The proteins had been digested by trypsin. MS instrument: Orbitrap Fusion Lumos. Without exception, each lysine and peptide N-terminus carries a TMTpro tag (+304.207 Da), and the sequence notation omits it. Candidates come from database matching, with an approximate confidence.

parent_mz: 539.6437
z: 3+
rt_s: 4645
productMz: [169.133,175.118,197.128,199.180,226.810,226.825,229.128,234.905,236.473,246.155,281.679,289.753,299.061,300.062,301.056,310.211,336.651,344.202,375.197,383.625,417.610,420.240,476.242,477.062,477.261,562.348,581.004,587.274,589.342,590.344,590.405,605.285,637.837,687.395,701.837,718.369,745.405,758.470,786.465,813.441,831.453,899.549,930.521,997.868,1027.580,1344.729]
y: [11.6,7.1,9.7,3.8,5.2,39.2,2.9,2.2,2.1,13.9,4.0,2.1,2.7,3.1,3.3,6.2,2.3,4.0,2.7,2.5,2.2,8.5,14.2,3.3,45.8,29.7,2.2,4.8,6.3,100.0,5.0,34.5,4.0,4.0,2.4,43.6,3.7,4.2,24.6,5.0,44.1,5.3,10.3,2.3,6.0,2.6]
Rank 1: DGIPVLLETEAR
How sure: 99%
Modified residues: only the fixed ones
Matched intensity: 80%
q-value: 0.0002
Ions assigned: 175.118 [y1]; 246.155 [y2]; 375.197 [y3]; 476.242 [y4]; 605.285 [y5]; 718.369 [y6]; 831.453 [y7]; 930.521 [y8]; 1027.580 [y9]; 420.240 [b1]; 477.261 [b2]; 590.344 [b3]; 687.395 [b4]; 786.465 [b5]; 899.549 [b6]; 229.128 [y2-NH3]; 587.274 [y5-H2O]; 813.441 [y7-H2O]; 562.348 [a3]; 758.470 [a5]; 169.133 [PV-CO internal]; 197.128 [PV internal]; 310.211 [IPV internal]